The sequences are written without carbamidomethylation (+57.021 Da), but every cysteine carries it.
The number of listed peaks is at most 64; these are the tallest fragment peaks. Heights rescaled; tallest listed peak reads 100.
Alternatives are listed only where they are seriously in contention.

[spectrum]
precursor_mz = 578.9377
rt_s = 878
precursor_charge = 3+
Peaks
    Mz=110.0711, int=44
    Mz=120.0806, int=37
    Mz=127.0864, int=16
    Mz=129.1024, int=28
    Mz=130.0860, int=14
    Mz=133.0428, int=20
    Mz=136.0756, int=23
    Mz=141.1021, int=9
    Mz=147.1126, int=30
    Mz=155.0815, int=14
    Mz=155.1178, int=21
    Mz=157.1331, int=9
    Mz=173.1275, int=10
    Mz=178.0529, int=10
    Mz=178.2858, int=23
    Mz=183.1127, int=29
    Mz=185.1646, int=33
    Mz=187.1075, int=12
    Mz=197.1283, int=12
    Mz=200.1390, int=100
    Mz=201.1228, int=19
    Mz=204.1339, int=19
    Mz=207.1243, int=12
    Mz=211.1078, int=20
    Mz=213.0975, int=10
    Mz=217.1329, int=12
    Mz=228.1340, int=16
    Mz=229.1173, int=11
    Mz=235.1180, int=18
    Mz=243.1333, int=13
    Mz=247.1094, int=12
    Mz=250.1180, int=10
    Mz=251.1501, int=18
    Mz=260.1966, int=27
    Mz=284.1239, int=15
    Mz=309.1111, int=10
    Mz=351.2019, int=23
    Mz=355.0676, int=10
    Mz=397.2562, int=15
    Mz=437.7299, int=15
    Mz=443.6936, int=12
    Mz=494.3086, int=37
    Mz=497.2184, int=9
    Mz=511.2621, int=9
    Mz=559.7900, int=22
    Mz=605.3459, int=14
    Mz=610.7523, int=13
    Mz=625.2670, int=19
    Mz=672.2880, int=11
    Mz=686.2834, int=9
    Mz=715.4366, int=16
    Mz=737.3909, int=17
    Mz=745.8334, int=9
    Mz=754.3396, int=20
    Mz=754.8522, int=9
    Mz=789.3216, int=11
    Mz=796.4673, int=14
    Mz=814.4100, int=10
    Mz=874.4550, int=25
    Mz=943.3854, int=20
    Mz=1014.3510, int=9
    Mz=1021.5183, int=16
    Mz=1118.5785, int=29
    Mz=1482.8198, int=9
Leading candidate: NLDNCPFHDQPHLK
Probability correct: 0.99
From protein: Cystatin-C (CST3, P01034)
Observed mass: 1733.791 Da
Peptide ends: one end was not made by the enzyme
Stretches of unproven order: N1-L2, D3-C5, D9-Q10
Ions assigned: 147.1126: y1; 260.1966: y2; 397.2562: y3; 494.3086: y4; 737.3909: y6; 874.4550: y7; 437.7299: y7 2+; 1021.5183: y8; 511.2621: y8 2+; 1118.5785: y9; 559.7900: y9 2+; 754.3396: y12 2+; 228.1340: b2; 129.1024: y1-H2O; 130.0860: y1-NH3; 605.3459: y5-NH3; 745.8334: y12-NH3 2+; 211.1078: b2-NH3; 200.1390: a2; 201.1228: internal LD-CO; 207.1243: internal PH-CO; 229.1173: internal LD; 235.1180: internal PH; 251.1501: internal HL; 110.0711: imm(H); 120.0806: imm(F); 133.0428: imm(C(cam))

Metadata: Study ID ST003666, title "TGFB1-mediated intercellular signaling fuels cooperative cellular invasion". Taxonomy: Homo sapiens. Recorded for this sample: material: conditioned medium; strain: follower subpopulation. The sample was digested using trypsin. Tandem mass spectra were obtained on Thermo Orbitrap Fusion Lumos Tribrid by means of HCD fragmentation.